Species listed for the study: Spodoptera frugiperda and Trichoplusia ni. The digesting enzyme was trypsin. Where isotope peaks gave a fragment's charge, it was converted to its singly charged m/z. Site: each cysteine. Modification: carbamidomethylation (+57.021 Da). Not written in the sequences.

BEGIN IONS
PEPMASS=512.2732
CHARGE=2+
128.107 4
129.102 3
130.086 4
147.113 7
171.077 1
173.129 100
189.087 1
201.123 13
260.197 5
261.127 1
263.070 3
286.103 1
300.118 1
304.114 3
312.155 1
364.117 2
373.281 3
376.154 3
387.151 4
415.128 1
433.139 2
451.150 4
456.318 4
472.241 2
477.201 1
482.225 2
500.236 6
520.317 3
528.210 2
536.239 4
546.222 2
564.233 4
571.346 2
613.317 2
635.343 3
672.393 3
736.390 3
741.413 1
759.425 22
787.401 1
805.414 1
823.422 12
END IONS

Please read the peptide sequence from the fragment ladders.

With a charge of 2+, the precursor at m/z 512.2732 amounts to 1022.532 Da as a neutral molecule.

From the C-terminus, the y series, with water plus one proton (19.018) as its origin:
y1 147.113: +128.095 = K
y2 260.197: +113.084 = L/I
y3 373.281: +113.084 = L/I
y4 520.317: +147.036 = M(+15.99)
y5 635.343: +115.026 = D
y6 736.390: +101.047 = T
y7 823.422: +87.032 = S
From: last y ion; to: whole peptide (MH+); difference: 200.12 = a gap (could be L/I + S, or T + V, in either order)

These steps get as far as [gap 200.12]STDM[Oxidation]LLK, leaving the gaps open. L is written for L/I.

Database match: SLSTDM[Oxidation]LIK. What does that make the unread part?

SL weighs 200.116, for the gap of 200.12.
Its calculated mass is 1022.532 Da, and the precursor gives 1022.532.

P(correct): 99%
Marked peaks: 129.102 y(1)-H2O | 130.086 y(1)-NH3 | 147.113 y(1) | 171.077 int(ST-H2O) | 173.129 a(2) | 189.087 int(ST) | 201.123 b(2) | 260.197 y(2) | 261.127 int(M[Oxidation]L) | 263.070 int(DM[Oxidation]) | 286.103 int(STD-H2O) | 304.114 int(STD) | 364.117 int(TDM[Oxidation]) | 373.281 y(3) | 376.154 int(DM[Oxidation]L) | 451.150 int(STDM[Oxidation]) | 456.318 y(4)-CH4SO | 477.201 int(TDM[Oxidation]L) | 520.317 y(4) | 571.346 y(5)-CH4SO | 635.343 y(5) | 672.393 y(6)-CH4SO | 736.390 y(6) | 759.425 y(7)-CH4SO | 805.414 y(7)-H2O | 823.422 y(7)